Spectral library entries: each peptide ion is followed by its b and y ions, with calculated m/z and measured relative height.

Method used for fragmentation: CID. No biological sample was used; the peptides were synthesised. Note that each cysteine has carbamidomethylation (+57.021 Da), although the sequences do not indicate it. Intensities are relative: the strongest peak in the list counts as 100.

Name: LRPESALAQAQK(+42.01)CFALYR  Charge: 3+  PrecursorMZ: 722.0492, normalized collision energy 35
270.192 4 b2
338.182 39 y2
367.245 1 b3
384.224 4 b7++
415.205 5 y6++
419.743 16 b8++
451.266 41 y3
483.772 22 b9++
496.288 3 b4
500.258 12 y7++
519.291 33 b10++
522.303 25 y4
564.287 12 y8++
583.320 14 b5
599.805 26 y9++
654.357 14 b6
663.835 14 y10++
668.373 78 b12++
669.372 29 y5
699.353 17 y11++
748.388 19 b13++
755.895 3 y12++
767.441 17 b7
791.414 1 y13++
821.922 30 b14++
829.403 48 y6
834.930 3 y14++
838.478 19 b8
857.441 67 b15++
913.983 100 b16++
947.978 12 y16++
966.537 18 b9
995.514 74 b17++
999.508 28 y7
1026.028 1 y17++
1037.574 10 b10
1127.567 23 y8
1165.632 5 b11
1198.604 14 y9
1326.662 2 y10
1335.738 2 b12

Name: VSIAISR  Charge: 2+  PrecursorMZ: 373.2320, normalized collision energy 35
175.119 12 y1
187.108 45 b2
262.151 17 y2
280.182 32 y5++
300.192 11 b3
323.698 3 y6++
446.272 82 y4
484.313 7 b5
559.356 100 y5
571.345 2 b6
646.388 21 y6

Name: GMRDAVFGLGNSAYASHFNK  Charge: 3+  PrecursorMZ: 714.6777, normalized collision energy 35
261.156 4 y2
273.145 2 y4++
315.655 1 b6++
345.170 4 b3
352.180 2 y6++
389.189 1 b7++
408.224 11 y3
417.700 2 b8++
433.711 9 y7++
460.197 15 b4
469.230 7 y8++
474.242 6 b9++
502.753 5 b10++
512.746 12 y9++
531.234 5 b5
545.283 11 y4
559.774 9 b11++
569.767 10 y10++
598.278 20 y11++
603.290 26 b12++
630.303 31 b6
632.315 31 y5
654.820 12 y12++
683.331 10 y13++
703.352 100 y6
720.340 4 b14++
755.859 5 b15++
756.865 9 y14++
777.371 20 b7
799.375 7 b16++
806.399 6 y15++
834.393 25 b8
841.918 4 y16++
866.416 58 y7
867.904 37 b17++
899.431 9 y17++
937.453 33 y8
941.439 31 b18++
947.477 25 b9
977.482 5 y18++
998.460 30 b19++
1004.498 17 b10
1024.485 17 y9
1043.002 2 y19++
1118.541 9 b11
1138.528 10 y10
1195.549 12 y11
1205.573 2 b12
1276.610 2 b13

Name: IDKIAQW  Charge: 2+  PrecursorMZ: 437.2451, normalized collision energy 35
205.097 56 y1
229.118 24 b2
333.156 18 y2
335.200 8 b6++
357.213 9 b3
380.703 2 y6++
404.193 11 y3
470.297 13 b4
517.277 13 y4
541.334 27 b5
645.372 56 y5
669.393 100 b6
760.399 38 y6

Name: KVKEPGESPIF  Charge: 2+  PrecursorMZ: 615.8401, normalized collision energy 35
228.171 5 b2
279.170 3 y2
356.266 9 b3
376.223 22 y3
384.716 5 b7++
428.232 2 b8++
463.255 17 y4
476.759 18 b9++
485.308 34 b4
502.258 1 y9++
533.301 100 b10++
551.793 3 y10++
582.361 5 b5
639.382 2 b6
746.372 63 y7
768.425 27 b7
855.457 36 b8
875.415 9 y8
1003.509 15 y9
1065.594 5 b10
1102.578 15 y10

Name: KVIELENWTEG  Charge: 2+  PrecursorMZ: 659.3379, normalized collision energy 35
205.082 5 y2
228.171 2 b2
306.130 15 y3
341.255 15 b3
470.297 17 b4
492.209 13 y4
506.777 5 b8++
557.301 24 b9++
583.381 54 b5
606.252 31 y5
621.822 100 b10++
712.424 48 b6
735.294 30 y6
826.467 17 b7
848.378 17 y7
977.421 24 y8
1012.546 48 b8
1090.505 7 y9
1113.594 65 b9

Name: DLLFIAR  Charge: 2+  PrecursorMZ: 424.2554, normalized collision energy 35
175.119 3 y1
229.118 54 b2
246.156 10 y2
310.200 9 y5++
342.202 56 b3
359.240 30 y3
366.742 1 y6++
489.271 24 b4
506.309 100 y4
602.355 6 b5
619.393 86 y5
673.392 2 b6

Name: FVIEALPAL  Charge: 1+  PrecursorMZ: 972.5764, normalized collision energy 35
300.192 1 y3
360.228 1 b3
413.276 4 y4
489.271 1 b4
560.308 25 b5
673.392 100 b6
726.440 2 y7
770.445 3 b7
841.482 13 b8

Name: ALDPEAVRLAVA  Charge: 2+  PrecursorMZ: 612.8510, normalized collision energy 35
185.128 2 b2
189.123 3 y2
300.155 8 b3
373.245 1 y4
397.208 1 b4
426.732 3 b8++
463.277 35 y9++
483.274 2 b9++
518.793 27 b10++
520.790 11 y10++
526.251 2 b5
529.346 11 y5
568.327 100 b11++
577.332 3 y11++
597.288 4 b6
628.414 6 y6
696.356 9 b7
699.451 4 y7
828.494 2 y8
852.457 8 b8
925.547 24 y9
965.541 3 b9
1036.579 21 b10
1040.573 10 y10

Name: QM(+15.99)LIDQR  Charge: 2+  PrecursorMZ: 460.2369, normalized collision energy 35
175.119 4 y1
276.101 4 b2
303.178 56 y2
322.690 2 y5++
389.185 3 b3
396.208 2 y6++
418.204 100 y3
502.269 3 b4
531.289 27 y4
617.296 23 b5
644.373 24 y5
791.408 2 y6

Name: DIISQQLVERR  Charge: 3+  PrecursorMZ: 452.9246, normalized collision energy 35
229.118 10 b2
342.202 2 b3
464.770 1 y7++
508.286 16 y8++
564.828 100 y9++

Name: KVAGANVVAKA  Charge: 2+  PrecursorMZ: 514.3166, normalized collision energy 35
218.150 14 y2
228.171 9 b2
271.158 3 b6++
289.187 14 y3
299.208 7 b3
320.692 2 b7++
356.229 2 b4
370.227 4 b8++
388.255 7 y4
400.735 1 y9++
405.745 3 b9++
427.266 6 b5
450.269 4 y10++
469.793 41 b10++
487.324 6 y5
541.309 4 b6
601.367 5 y6
640.378 18 b7
672.404 4 y7
729.425 16 y8
739.446 52 b8
800.462 100 y9
810.483 98 b9
899.531 57 y10
938.578 2 b10

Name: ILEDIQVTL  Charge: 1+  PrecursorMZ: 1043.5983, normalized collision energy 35
460.277 5 y4
471.245 6 b4
584.329 7 b5
712.388 21 b6
811.456 100 b7
817.430 2 y7
912.504 72 b8
930.514 6 y8